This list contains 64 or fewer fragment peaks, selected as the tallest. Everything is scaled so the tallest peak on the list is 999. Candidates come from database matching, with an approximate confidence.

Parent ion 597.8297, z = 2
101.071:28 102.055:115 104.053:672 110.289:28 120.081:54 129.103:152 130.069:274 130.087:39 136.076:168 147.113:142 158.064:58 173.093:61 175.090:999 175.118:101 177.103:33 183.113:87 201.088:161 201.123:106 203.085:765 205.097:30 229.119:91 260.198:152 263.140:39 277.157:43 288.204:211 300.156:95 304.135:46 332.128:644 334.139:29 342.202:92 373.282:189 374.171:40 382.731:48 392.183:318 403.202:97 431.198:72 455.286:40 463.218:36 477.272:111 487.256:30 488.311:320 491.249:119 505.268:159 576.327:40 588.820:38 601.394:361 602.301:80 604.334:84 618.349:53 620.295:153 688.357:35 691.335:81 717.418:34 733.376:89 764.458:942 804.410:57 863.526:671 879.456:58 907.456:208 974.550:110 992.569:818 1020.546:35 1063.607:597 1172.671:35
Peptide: MAEVYLDILK
ID confidence: 99%
Mods: none | Formula: C55H91N11O16S | Intensity explained: 82% | Bond coverage: 9 of 9 | Protein match: Uncharacterized metallohydrolase MMP1398 (MMP1398, Q6LXF3) | Location: 406-415 | Stretches of unproven order: none
Assignments:
- a2, 175.090
- y6, 764.458
- y8, 992.569
- b2, 203.085
- imm(M), 104.053
- y7, 863.526
- b3, 332.128
- y9, 1063.607
- y5, 601.394
- y4, 488.311
- internal EVY, 392.183
- y3, 373.282
- imm(Y), 136.076
- internal AE, 201.088
- internal EVYL, 505.268
- y2, 260.198
- y1-H2O, 129.103
- y1, 147.113
- internal VYLD, 491.249
- imm(E), 102.055
- y8-H2O, 974.550
- internal EV-CO, 201.123
- a4, 403.202
- internal AEV, 300.156
- internal LDI, 342.202
- internal EV, 229.119
- b4, 431.198
- internal AE-CO, 173.093
- y6(2+), 382.731
- a3, 304.135
- internal YL, 277.157
- internal EVY-H2O, 374.171
- internal LDIL, 455.286
- internal VY, 263.140
- y1-NH3, 130.087
- parent-H2O(2+), 588.820
- internal AEVY, 463.218

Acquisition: The study's record names Nitratidesulfovibrio vulgaris str. Hildenborough and Methanococcus maripaludis S2. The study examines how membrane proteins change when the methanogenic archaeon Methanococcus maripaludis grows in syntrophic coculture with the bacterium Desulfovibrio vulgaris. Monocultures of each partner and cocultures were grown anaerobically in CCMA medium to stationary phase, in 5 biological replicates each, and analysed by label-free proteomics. The sample: treatment: monoculture; material: whole cells; medium: CCMA medium, anaerobic, 37 °C; time: stationary phase. Protease: trypsin. The spectra come from Orbitrap Exploris 480, and fragmentation was by HCD.